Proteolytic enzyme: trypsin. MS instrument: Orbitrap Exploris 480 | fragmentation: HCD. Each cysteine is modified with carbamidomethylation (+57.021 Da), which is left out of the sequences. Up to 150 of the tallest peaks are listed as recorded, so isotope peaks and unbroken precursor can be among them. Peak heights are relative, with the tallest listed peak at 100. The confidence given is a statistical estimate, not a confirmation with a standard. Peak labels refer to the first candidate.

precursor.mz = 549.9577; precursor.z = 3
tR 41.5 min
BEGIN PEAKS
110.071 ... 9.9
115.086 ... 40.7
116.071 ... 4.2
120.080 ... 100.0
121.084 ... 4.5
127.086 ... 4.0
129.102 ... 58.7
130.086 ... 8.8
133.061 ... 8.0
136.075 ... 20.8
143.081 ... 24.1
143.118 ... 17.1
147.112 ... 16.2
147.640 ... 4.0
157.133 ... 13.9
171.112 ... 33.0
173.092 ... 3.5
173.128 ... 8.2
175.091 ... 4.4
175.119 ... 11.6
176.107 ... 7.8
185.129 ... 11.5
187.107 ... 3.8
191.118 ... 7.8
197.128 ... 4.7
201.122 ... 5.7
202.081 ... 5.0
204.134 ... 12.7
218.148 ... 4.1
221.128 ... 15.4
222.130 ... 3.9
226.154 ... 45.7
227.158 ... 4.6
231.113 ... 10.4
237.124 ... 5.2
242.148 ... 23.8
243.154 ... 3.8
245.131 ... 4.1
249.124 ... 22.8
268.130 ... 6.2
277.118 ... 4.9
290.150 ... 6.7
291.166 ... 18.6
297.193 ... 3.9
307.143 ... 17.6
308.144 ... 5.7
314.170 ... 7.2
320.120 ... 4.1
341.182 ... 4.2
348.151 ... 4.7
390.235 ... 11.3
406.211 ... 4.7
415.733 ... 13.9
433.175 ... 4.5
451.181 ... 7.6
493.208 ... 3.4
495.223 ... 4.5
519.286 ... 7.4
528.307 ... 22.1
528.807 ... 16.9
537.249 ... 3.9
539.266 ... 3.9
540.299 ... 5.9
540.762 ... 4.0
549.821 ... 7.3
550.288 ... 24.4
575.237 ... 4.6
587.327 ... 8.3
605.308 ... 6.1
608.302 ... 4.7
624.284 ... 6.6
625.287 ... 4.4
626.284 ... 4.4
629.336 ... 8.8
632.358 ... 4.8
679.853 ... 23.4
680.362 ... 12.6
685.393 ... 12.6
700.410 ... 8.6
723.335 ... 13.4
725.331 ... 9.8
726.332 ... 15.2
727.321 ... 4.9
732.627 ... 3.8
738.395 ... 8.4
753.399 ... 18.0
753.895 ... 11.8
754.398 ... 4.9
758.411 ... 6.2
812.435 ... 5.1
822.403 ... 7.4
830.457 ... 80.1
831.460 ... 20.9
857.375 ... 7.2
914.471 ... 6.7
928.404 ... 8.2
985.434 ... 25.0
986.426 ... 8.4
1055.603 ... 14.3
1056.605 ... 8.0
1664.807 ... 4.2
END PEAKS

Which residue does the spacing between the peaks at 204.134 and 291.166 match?
Subtraction gives 87.032, which matches the residue mass of serine (S) (87.032).

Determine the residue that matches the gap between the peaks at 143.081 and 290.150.
Observed 147.069, residue mass 147.068, matched to phenylalanine (F).

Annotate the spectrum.
ion	m/z
y1	147.112
y2	204.134
y3	291.166
y4	390.235
y6	632.358
y8	830.457
y8 2+	415.733
y10	1055.603
y10 2+	528.307
y12 2+	629.336
y13 2+	679.853
y14 2+	753.399
b2	143.081
b3	290.150
y1-H2O	129.102
y1-NH3	130.086
y2-NH3	187.107
b6-H2O	575.237
a2	115.086
int FT-CO	221.128
int PK	226.154
int FT-H2O	231.113
int FT	249.124
int DPK	341.182
int FTSD	451.181
int PTIEV	540.299
immonium F	120.080
immonium F 13C	121.084
int FT-CO 13C	222.130
int PK 13C	227.158
y10 2+ 13C	528.807
y14 2+ 13C	753.895
y14 2+ 13C2	754.398
y8 13C	831.460
y10 13C	1056.605

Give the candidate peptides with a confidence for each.
AAFTSDPKPTIEVSGK [secure, 99%]

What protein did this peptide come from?
Glutathione reductase, mitochondrial (GSR, P00390), residues 174 to 189.